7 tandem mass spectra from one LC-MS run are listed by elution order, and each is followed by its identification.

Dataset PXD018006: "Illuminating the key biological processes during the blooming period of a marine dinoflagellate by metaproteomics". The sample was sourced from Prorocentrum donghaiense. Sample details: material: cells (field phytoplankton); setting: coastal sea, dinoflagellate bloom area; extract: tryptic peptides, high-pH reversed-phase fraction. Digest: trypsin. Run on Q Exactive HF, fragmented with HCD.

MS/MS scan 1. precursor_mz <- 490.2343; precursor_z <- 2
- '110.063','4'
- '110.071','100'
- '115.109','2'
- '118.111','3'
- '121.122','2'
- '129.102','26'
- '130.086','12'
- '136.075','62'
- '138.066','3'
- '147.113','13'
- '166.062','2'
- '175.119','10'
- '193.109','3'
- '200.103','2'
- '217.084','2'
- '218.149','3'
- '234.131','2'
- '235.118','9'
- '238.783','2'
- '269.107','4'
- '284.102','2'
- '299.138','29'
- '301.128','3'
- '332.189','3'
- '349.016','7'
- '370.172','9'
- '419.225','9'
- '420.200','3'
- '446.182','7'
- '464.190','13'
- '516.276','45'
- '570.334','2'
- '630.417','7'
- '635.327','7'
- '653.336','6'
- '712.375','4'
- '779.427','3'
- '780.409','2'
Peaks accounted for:
* 147.11 = y1
* 218.15 = y2
* 332.19 = y3
* 419.23 = y4
* 516.28 = y5
* 653.34 = y6
* 464.19 = b3
* 129.10 = y1-H2O
* 130.09 = y1-NH3
* 635.33 = y6-H2O
* 446.18 = b3-H2O
* 299.14 = a2
* 235.12 = internal HP
* 301.13 = internal YH
* 370.17 = internal PSNA
* 110.07 = immonium H
* 136.08 = immonium Y
Possible peptides:
  YYHPSNAK: high, 99%

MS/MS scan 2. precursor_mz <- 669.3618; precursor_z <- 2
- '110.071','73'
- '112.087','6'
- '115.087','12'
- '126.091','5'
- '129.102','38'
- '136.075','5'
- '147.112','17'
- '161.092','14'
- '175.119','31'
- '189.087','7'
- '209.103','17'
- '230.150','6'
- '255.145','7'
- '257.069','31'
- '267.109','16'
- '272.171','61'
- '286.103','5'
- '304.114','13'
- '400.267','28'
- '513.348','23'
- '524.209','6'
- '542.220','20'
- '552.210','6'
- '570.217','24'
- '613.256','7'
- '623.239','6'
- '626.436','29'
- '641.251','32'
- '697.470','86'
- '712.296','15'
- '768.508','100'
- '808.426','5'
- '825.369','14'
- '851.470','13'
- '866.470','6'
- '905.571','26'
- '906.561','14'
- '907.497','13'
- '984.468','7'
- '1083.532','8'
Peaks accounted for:
* 175.12 = y1
* 272.17 = y2
* 400.27 = y3
* 513.35 = y4
* 626.44 = y5
* 697.47 = y6
* 768.51 = y7
* 905.57 = y8
* 189.09 = b2
* 304.11 = b3
* 570.22 = b5
* 641.25 = b6
* 712.30 = b7
* 825.37 = b8
* 255.15 = y2-NH3
* 286.10 = b3-H2O
* 552.21 = b5-H2O
* 623.24 = b6-H2O
* 161.09 = a2
* 542.22 = a5
* 613.26 = a6
* 209.10 = internal HA
* 267.11 = internal EH
* 110.07 = immonium H
* 112.09 = immonium R-NH3
Possible peptides:
  TSDEHAALLKPR: high, 99%

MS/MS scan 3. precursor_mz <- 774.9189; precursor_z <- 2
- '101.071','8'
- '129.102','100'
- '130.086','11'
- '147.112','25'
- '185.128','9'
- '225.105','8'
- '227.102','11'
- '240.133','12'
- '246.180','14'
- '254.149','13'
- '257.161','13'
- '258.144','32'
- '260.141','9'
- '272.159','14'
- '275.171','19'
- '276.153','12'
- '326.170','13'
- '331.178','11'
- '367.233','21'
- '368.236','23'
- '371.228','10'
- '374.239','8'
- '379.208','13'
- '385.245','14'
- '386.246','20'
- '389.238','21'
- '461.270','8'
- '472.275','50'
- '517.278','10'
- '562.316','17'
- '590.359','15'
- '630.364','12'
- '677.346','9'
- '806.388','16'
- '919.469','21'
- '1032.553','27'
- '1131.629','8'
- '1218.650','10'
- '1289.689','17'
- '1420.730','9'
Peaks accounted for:
* 147.11 = y1
* 275.17 = y2
* 374.24 = y3
* 461.27 = y4
* 562.32 = y5
* 677.35 = y6
* 806.39 = y7
* 919.47 = y8
* 1032.55 = y9
* 1131.63 = y10
* 1218.65 = y11
* 1289.69 = y12
* 1420.73 = y13
* 260.14 = b2
* 331.18 = b3
* 517.28 = b5
* 630.36 = b6
* 129.10 = y1-H2O
* 130.09 = y1-NH3
* 257.16 = y2-H2O
* 258.14 = y2-NH3
* 371.23 = internal ASVL
* 101.07 = immonium Q
Possible peptides:
  KMASVLIEDTSVQK: high, 99%

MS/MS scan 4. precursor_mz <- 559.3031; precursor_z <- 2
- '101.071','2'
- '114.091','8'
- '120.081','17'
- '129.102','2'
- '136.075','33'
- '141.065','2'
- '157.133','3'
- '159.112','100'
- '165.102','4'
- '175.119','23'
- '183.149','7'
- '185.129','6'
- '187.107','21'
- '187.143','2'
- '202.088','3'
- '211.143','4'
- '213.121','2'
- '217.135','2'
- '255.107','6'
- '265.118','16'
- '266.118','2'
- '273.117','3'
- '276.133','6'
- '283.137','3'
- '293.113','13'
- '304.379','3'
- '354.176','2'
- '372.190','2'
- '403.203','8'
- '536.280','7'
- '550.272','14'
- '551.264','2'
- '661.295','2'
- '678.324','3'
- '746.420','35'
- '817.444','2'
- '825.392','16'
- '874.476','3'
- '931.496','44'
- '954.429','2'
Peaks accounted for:
* 175.12 = y1
* 536.28 = y4
* 746.42 = y6
* 817.44 = y7
* 874.48 = y8
* 931.50 = y9
* 187.11 = b2
* 372.19 = b5
* 273.12 = y2-NH3
* 283.14 = b4-H2O
* 354.18 = b5-H2O
* 159.11 = a2
* 183.15 = internal PI-CO
* 211.14 = internal PI
* 120.08 = immonium F
Possible peptides:
  SVGGAPIVFDR: high, 99%

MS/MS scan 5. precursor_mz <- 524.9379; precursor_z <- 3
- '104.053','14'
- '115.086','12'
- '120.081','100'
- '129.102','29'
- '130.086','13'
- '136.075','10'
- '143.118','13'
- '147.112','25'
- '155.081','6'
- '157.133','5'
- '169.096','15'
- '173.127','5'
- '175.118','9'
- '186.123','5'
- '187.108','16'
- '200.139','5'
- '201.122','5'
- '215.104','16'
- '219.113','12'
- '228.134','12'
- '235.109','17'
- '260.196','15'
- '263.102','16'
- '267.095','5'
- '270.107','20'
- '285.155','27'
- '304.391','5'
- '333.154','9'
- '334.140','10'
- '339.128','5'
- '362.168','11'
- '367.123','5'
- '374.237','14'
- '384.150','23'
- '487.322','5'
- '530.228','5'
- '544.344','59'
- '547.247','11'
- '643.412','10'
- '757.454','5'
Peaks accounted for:
* 147.11 = y1
* 260.20 = y2
* 374.24 = y3
* 487.32 = y4
* 544.34 = y5
* 643.41 = y6
* 757.45 = y7
* 215.10 = b2
* 362.17 = b3
* 547.25 = b5
* 129.10 = y1-H2O
* 130.09 = y1-NH3
* 530.23 = b5-NH3
* 187.11 = a2
* 155.08 = internal PG
* 200.14 = internal LN-CO
* 219.11 = internal FA
* 228.13 = internal LN
* 235.11 = internal DF-CO
* 263.10 = internal DF
* 270.11 = internal PGD
* 285.16 = internal GLN
* 333.15 = internal FAN
* 334.14 = internal DFA
* 384.15 = internal NPGD
* 120.08 = immonium F
Possible peptides:
  VDFANPGDNVGLNIK: high, 99%

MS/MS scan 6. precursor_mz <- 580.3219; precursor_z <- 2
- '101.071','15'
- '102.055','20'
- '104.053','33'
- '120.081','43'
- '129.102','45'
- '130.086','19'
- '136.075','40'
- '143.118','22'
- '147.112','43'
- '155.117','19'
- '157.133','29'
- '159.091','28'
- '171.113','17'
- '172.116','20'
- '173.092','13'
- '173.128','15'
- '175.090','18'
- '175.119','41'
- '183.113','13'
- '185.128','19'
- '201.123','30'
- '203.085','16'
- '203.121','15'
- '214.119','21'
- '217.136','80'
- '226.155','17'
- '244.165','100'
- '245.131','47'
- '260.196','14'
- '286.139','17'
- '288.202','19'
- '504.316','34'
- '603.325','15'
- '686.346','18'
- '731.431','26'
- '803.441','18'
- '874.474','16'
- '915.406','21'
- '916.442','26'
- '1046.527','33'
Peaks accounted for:
* 147.11 = y1
* 260.20 = y2
* 504.32 = y4
* 214.12 = b2
* 129.10 = y1-H2O
* 130.09 = y1-NH3
* 102.06 = immonium E
* 120.08 = immonium F
Possible peptides:
  VNEAELPFLK: fairly high, 90%

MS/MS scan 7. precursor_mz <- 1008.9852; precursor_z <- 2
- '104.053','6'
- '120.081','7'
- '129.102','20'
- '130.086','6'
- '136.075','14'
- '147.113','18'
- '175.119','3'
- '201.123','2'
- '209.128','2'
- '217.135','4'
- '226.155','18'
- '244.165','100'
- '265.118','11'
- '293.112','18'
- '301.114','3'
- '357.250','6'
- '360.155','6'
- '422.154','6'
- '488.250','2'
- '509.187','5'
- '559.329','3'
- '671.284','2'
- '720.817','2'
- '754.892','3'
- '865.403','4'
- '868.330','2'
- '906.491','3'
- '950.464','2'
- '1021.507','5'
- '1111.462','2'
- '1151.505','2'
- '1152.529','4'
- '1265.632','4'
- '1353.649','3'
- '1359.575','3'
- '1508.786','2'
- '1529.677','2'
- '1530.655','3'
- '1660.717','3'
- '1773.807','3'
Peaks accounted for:
* 147.11 = y1
* 244.17 = y2
* 357.25 = y3
* 559.33 = y5
* 1508.79 = y13
* 754.89 = y13 2+
* 293.11 = b2
* 422.15 = b3
* 509.19 = b4
* 868.33 = b7
* 1111.46 = b9
* 1359.58 = b11
* 1529.68 = b13
* 1660.72 = b14
* 1773.81 = b15
* 129.10 = y1-H2O
* 130.09 = y1-NH3
* 226.16 = y2-H2O
* 671.28 = b11-H2O 2+
* 720.82 = b12-H2O 2+
* 265.12 = a2
* 201.12 = internal TV
* 360.16 = internal PFD
* 488.25 = internal PFDK
* 104.05 = immonium M
* 120.08 = immonium F
* 136.08 = immonium Y
Possible peptides:
  YEESPFDKDFTVAMIPK: high, 99%